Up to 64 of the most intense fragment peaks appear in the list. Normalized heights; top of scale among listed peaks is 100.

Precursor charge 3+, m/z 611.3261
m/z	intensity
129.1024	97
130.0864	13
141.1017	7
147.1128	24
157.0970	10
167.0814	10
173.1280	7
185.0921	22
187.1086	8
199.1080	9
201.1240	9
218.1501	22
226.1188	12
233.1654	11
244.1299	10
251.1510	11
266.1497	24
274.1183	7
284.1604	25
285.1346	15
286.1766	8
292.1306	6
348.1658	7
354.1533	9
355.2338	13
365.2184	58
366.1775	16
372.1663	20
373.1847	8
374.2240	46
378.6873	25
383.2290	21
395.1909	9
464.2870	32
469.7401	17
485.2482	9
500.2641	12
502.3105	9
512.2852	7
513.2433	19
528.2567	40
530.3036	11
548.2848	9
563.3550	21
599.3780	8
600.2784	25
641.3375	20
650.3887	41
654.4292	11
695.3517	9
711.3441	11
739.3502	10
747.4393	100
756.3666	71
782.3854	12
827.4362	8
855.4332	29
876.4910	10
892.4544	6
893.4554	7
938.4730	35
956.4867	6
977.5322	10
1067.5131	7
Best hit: [Carbamidomethyl]-VSFHLDVTEPSVVFAK, probability 0.85
PTMs: carbamidomethylation on the N-terminus
Theoretical neutral mass: 1830.9516 Da
Error: +2.7 ppm
Share of listed intensity explained: 83%
Cleavages seen: 14 of 15
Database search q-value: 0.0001
Observed mass: 1830.956 Da
Residues whose order the peaks leave open: F3-H4
Peak assignments:
147.1128	y1
218.1501	y2
365.2184	y3
464.2870	y4
563.3550	y5
650.3887	y6
747.4393	y7
374.2240	y7 2+
876.4910	y8
977.5322	y9
157.0970	b1
244.1299	b2
528.2567	b4
641.3375	b5
756.3666	b6
378.6873	b6 2+
855.4332	b7
956.4867	b8
130.0864	y1-NH3
201.1240	y2-NH3
226.1188	b2-H2O
373.1847	b3-H2O
938.4730	b8-H2O
469.7401	b8-H2O 2+
1067.5131	b9-H2O
129.1024	a1
500.2641	a4
827.4362	a7
167.0814	internal PS-H2O
185.0921	internal PS
187.1086	internal SV
251.1510	internal HL
266.1497	internal PSV-H2O
284.1604	internal PSV
285.1346	internal FH
286.1766	internal SVV
354.1533	internal SFH-H2O
366.1775	internal HLD
372.1663	internal SFH
383.2290	internal PSVV
485.2482	internal SFHL
513.2433	internal FHLD

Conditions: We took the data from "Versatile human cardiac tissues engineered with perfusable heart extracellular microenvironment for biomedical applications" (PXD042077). Sample: Sus scrofa domesticus. Recorded for this sample: material: decellularized heart extracellular matrix hydrogel. The enzyme used for digestion was trypsin. Mass spectrometer: Q Exactive HF. Fragmentation method: HCD.